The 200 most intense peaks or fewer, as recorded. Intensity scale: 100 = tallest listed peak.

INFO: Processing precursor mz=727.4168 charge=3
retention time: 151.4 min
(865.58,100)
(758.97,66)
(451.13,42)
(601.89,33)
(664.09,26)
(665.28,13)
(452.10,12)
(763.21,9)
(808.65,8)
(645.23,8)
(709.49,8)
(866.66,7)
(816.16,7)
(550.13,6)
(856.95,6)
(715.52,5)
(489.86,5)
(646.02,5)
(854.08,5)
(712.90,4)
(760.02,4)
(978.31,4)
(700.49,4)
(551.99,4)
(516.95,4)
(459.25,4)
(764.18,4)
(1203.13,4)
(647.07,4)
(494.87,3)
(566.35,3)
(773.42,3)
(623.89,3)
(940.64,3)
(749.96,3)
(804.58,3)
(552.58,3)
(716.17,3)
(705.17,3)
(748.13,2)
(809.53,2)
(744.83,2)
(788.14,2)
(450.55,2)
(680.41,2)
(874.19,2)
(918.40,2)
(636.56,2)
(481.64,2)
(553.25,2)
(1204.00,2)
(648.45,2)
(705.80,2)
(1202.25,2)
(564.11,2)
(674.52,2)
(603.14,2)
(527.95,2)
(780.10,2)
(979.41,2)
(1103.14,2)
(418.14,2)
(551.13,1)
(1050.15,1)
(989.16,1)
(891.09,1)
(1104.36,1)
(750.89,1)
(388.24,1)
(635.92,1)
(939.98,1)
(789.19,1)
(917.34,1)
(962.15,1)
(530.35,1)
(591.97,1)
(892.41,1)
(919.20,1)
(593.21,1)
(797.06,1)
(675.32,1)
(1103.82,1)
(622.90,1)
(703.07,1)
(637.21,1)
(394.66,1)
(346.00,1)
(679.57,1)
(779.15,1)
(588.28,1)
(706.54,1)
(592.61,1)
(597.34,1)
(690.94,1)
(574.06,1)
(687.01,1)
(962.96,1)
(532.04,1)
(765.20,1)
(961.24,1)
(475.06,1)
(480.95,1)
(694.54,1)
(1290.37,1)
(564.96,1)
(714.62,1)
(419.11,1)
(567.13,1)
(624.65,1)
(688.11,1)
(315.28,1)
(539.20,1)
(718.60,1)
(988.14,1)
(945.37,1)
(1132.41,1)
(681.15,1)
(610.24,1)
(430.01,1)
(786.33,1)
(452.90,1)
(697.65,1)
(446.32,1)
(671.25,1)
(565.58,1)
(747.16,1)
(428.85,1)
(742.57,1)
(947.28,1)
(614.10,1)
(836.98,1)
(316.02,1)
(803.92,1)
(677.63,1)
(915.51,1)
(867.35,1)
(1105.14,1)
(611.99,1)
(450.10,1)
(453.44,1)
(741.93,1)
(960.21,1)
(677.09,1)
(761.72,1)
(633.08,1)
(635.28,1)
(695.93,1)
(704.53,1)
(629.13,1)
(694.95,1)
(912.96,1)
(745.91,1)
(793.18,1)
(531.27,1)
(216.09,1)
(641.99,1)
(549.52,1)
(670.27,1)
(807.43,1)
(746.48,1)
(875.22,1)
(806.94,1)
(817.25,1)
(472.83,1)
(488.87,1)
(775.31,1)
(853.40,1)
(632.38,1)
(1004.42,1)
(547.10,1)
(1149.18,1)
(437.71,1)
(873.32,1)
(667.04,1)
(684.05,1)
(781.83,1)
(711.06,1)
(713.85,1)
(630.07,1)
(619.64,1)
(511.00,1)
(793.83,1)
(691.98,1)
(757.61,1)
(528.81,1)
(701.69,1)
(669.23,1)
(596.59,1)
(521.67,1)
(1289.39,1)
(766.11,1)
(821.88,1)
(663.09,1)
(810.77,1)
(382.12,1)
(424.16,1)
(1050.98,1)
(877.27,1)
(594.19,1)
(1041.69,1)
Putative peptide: [+304.2071]-IAEGLEADVSQVNVK[+304.2071]
Confidence: secure, 99%
Lower-ranked matches: none
PTMs: a TMTpro tag on the N-terminus and a TMTpro tag on K15
Formula: C83[13C]14H164N20[15N]4O31
Theoretical neutral mass: 2179.2345 Da
Precursor error: -2.7 ppm
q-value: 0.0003
Fragment ions: 451.13 = y1 | 550.13 = y2 | 664.09 = y3 | 763.21 = y4 | 978.31 = y6 | 788.14 = b5 | 551.99 = b8 2+ | 601.89 = b9 2+ | 645.23 = b10 2+ | 758.97 = b12 2+ | 865.58 = b14 2+ | 452.10 = y1 M+1 | 551.13 = y2 M+1 | 665.28 = y3 M+1 | 764.18 = y4 M+1 | 789.19 = b5 M+1 | 979.41 = y6 M+1

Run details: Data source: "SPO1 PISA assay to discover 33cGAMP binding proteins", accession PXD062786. The biological material was derived from Bacillus phage SPO1. Conditions of this sample: material: phage-infected cell lysate; extract: soluble protein after heat treatment (PISA); multiplexed conditions: buffer control, 3′3′-cGAMP 200 µM, 3′3′-cGG 200 µM; heat gradient 48–58 °C. Proteins were digested with trypsin. Acquisition details: instrument Orbitrap Eclipse, fragmentation CID. The fragment scans are low resolution (about ±0.5 m/z).